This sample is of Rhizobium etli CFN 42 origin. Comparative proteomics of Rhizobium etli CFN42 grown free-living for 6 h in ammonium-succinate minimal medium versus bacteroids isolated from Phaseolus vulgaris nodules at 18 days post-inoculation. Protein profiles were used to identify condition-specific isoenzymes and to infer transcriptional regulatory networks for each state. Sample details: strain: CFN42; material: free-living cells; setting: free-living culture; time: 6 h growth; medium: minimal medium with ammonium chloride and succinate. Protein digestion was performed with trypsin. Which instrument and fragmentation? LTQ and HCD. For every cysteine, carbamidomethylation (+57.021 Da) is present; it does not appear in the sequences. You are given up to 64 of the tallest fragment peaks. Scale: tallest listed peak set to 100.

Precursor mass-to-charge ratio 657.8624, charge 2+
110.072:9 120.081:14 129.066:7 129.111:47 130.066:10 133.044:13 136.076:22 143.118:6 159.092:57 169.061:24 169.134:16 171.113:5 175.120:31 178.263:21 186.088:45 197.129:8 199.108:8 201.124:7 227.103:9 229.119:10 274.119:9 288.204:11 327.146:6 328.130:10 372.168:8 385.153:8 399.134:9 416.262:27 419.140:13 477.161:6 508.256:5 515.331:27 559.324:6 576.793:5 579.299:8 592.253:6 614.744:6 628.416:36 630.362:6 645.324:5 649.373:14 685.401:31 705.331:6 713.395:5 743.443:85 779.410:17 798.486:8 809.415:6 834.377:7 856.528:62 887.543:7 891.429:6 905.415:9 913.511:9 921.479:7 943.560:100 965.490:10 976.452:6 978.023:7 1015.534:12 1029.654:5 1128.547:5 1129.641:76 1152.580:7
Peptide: GQWSLDLVQIR (0.99)
Modified residues: none; Elemental formula: C59H95N17O17; Calculated mass: 1313.7092 Da; Explained intensity: 56%; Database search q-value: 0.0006; From protein: tRNA (guanine-N(1)-)-methyltransferase (trmD, Q2K380); Residues the ladder does not order: G1-Q2
What each peak is: 175.12 [y1], 288.20 [y2], 416.26 [y3], 515.33 [y4], 628.42 [y5], 743.44 [y6], 856.53 [y7], 943.56 [y8], 1129.64 [y9], 186.09 [b2], 372.17 [b3], 169.06 [b2-17], 201.12 [int SL], 229.12 [int LD], 274.12 [int WS], 159.09 [imm. W]